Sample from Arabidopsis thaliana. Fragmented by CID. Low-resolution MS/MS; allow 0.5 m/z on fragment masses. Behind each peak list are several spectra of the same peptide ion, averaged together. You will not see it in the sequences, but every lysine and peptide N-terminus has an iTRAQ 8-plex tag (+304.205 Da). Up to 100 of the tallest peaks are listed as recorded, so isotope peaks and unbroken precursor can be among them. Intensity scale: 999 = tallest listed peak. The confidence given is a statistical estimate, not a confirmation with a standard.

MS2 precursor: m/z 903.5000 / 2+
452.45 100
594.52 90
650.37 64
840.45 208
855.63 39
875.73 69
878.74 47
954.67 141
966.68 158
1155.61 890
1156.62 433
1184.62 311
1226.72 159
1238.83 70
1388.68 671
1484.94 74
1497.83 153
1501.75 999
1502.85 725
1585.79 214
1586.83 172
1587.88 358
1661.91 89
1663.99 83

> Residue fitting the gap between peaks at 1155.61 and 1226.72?
The separation is 71.11, consistent with alanine (A) at residue mass 71.04.

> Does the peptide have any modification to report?
No modifications to list.

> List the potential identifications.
{"IGFSMISDAEK": "confident, 99%"}

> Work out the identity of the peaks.
594.52  a3
840.45  b5
966.68  y6
1155.61  b8
1156.62  b8 M+1
1184.62  y8
1226.72  b9
1388.68  y10